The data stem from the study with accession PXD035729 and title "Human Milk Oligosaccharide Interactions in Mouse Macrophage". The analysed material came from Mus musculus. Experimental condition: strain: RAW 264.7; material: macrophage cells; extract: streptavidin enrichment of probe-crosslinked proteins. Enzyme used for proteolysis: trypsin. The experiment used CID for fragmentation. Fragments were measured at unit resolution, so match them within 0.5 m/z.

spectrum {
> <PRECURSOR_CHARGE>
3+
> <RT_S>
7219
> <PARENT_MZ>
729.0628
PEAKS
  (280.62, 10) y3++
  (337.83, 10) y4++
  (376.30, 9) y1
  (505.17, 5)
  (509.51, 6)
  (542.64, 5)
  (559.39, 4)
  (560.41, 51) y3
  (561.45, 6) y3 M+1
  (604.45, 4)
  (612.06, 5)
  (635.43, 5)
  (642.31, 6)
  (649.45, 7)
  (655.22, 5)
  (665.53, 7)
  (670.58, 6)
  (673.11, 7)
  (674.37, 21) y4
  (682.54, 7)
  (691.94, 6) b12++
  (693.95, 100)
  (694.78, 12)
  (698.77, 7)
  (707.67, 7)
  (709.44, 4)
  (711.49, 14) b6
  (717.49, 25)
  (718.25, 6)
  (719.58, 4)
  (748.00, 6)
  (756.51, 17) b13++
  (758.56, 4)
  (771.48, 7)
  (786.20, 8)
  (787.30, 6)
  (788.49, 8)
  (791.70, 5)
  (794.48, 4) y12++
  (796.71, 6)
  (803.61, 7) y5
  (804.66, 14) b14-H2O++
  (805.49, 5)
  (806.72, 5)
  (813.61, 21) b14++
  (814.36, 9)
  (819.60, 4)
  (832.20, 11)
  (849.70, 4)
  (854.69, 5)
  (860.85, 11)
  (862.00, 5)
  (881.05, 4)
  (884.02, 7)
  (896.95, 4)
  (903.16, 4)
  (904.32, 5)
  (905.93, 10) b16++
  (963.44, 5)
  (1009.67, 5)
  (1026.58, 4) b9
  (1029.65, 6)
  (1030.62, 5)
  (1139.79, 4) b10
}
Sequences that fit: {"SIHLFIDSLLNEENPSK[+229.1629]": "very strong, 99%"}
Mods: a TMT 6/10/11-plex tag on K17
Formula: C95[13C]4H158N23[15N]O31
Calculated mass: 2184.1629 Da
Intensity explained: 35%
Cleavages seen: 8 of 16
From protein: Lipoprotein lipase (Lpl, P11152)
Residues: 271-287
Organism: Mus musculus